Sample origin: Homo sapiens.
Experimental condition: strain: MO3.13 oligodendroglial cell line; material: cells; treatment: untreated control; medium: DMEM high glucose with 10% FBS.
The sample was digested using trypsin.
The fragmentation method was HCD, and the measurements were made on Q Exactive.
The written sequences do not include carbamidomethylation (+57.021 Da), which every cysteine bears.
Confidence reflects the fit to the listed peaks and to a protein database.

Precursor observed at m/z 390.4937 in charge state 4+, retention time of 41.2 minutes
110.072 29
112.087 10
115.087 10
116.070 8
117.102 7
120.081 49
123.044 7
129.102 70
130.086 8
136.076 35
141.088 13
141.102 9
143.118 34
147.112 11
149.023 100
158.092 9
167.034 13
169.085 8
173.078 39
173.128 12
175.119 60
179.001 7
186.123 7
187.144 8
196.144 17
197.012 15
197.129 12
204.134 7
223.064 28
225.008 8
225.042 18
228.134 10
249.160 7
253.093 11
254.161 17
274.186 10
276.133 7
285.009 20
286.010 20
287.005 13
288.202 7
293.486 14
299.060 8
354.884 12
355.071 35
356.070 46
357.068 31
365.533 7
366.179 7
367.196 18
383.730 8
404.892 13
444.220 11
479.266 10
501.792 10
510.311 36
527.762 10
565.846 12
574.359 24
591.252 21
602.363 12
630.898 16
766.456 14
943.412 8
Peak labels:
m/z 175.119: y1
m/z 510.311: y9 2+
m/z 143.118: a2
m/z 574.359: y10 2+
m/z 630.898: y11 2+
m/z 766.456: y7
m/z 565.846: y10-NH3 2+
m/z 274.186: y2
m/z 112.087: imm(R-NH3)
m/z 501.792: y9-NH3 2+
m/z 158.092: y1-NH3
m/z 383.730: y7 2+
Putative IDs:
- AVQLKPRPPQGLVR (confidence 90%)
Mods: none | Chemical formula: C70H123N23O17 | Monoisotopic mass: 1557.9467 Da | Explained intensity: 21% | Bond coverage: 6 of 13 | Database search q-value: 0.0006 | From protein: Mannosyl-oligosaccharide glucosidase (MOGS, Q13724) | Location: 661-674 | Neutral mass: 1557.946 Da